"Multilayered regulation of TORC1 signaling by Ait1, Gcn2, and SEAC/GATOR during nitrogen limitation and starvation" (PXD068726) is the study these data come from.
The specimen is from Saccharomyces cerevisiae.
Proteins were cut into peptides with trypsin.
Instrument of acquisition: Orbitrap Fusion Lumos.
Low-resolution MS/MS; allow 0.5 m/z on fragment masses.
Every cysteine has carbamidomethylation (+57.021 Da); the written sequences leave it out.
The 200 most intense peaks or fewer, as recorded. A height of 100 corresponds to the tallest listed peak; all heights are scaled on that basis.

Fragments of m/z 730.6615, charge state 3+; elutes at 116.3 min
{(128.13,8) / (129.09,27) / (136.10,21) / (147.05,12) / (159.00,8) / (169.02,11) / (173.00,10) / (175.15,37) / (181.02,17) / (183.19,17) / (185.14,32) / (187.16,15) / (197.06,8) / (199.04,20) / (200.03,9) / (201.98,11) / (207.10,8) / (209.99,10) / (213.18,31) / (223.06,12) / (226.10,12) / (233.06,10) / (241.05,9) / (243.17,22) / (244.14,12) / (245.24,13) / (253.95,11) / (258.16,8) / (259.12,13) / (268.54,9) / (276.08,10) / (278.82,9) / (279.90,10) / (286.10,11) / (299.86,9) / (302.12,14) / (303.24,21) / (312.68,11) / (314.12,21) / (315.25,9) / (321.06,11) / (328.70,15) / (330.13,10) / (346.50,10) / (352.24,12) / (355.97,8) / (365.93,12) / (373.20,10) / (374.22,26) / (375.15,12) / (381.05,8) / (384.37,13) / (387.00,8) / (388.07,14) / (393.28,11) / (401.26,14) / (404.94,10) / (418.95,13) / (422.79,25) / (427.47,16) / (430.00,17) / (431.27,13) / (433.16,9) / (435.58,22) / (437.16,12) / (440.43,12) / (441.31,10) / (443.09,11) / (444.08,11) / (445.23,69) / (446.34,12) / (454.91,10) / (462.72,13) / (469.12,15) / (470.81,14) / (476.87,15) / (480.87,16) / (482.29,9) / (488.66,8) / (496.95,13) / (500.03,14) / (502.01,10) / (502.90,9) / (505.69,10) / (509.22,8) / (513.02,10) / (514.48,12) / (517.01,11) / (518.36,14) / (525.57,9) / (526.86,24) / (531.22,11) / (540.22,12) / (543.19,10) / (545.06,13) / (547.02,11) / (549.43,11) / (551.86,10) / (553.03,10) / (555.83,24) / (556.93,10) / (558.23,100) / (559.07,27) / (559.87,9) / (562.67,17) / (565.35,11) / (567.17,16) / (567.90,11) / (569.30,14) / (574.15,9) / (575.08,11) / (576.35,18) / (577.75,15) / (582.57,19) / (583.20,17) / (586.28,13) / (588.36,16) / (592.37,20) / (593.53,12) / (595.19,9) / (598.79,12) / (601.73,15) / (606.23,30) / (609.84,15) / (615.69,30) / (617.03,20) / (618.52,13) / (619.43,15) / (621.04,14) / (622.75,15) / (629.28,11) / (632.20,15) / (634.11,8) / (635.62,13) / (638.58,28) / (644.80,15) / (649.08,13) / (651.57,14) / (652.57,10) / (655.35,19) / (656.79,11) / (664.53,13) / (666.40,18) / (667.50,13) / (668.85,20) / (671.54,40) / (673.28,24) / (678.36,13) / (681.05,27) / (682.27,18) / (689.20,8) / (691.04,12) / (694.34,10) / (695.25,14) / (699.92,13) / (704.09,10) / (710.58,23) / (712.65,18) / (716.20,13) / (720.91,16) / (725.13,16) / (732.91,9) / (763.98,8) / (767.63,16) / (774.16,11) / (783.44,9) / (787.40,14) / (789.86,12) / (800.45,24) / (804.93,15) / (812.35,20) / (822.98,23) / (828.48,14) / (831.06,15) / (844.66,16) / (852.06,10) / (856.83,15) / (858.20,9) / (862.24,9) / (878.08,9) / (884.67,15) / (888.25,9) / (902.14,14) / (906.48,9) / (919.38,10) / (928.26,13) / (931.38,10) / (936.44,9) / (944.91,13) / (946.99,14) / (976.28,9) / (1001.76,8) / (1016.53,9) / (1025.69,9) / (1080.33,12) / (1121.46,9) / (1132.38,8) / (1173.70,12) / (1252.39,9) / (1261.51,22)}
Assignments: {"175.15": "y1", "303.24": "y2", "374.22": "y3", "445.23": "y4", "558.23": "y5", "671.54": "y6", "800.45": "y7", "213.18": "b2", "592.37": "b5", "1132.38": "b9", "1261.51": "b10", "919.38": "b8-H3PO4", "185.14": "a2", "136.10": "Y immonium", "446.34": "y4 iso1", "559.07": "y5 iso1"}
Assignment: IVTYDES(+79.97)EDEEEILAAQR
Confidence in the match: moderate
Other candidates: IVTY(+79.97)DESEDEEEILAAQR (very low); IVT(+79.97)YDESEDEEEILAAQR (very low)
Protein's organism: Saccharomyces cerevisiae | Neutral mass: 2188.963 Da